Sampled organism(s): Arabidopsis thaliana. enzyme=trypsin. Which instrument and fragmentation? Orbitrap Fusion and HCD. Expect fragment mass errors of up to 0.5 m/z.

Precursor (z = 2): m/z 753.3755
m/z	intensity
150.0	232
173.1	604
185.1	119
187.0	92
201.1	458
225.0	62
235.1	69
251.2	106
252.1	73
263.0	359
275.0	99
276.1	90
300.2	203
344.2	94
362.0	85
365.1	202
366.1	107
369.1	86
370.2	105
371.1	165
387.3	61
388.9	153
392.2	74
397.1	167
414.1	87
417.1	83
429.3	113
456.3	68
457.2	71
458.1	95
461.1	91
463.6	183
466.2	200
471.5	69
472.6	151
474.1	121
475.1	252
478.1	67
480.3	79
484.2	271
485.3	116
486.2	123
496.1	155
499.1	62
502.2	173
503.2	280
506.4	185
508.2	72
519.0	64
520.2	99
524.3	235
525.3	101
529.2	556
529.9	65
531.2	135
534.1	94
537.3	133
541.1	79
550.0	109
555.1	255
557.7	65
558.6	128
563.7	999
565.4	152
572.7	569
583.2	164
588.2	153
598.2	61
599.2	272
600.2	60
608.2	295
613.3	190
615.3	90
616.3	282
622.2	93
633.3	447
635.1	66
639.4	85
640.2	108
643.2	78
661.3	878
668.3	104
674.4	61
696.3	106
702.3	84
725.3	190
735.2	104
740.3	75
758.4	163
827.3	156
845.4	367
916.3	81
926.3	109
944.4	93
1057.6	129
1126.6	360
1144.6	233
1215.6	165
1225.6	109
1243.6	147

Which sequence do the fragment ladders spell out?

The precursor sits at m/z 753.3755 with charge 2+, so the neutral mass is 1504.736 Da.

Reading from the C-terminal end, the y series starts at water plus a proton (19.018):
y1 150.0: +131.0 = M
y2 263.0: +113.0 = L/I
y(n) 845.4: +582.4 = an unresolved gap
What is left from the last y ion to MH+: 660.3 = an unresolved gap

The b series is read from the N-terminus and starts from a proton (1.007):
b2 201.1: +200.1 = a gap consistent with A + E, or C + P, or L/I + S, or T + V
b3 300.2: +99.1 = V
b4 387.3: +87.1 = S
b5 524.3: +137.0 = H
b6 661.3: +137.0 = H
b7 758.4: +97.1 = P
b(n) 1057.6: +299.2 = a gap consistent with L/I + W
b(n) 1144.6: +87.0 = S
b(n) 1243.6: +99.0 = V
Remaining mass between the last b ion and MH+ - H2O: 244.1 = a gap consistent with D + E, or F + P, or L/I + M, or M(+15.99) + P

From these steps alone: (200.1 Da)VSHHP(299.2 Da)SVLM. Any L could be I.

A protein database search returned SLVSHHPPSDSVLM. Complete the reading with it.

The gap of 200.1 is SL, calculated 200.116.
The gap of 299.2 is PSD, calculated 299.112.
Its calculated mass is 1504.734 Da, and the precursor gives 1504.736.

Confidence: 99%
Explained peaks: [(150.0, "y1"), (263.0, "y2"), (845.4, "y8"), (201.1, "b2"), (300.2, "b3"), (387.3, "b4"), (524.3, "b5"), (661.3, "b6"), (758.4, "b7"), (1057.6, "b10"), (529.2, "b10(2+)"), (1144.6, "b11"), (572.7, "b11(2+)"), (1243.6, "b12"), (344.2, "y3-H2O"), (643.2, "b6-H2O"), (740.3, "b7-H2O"), (1225.6, "b12-H2O"), (173.1, "a2"), (633.3, "a6"), (525.3, "b5 M+1")]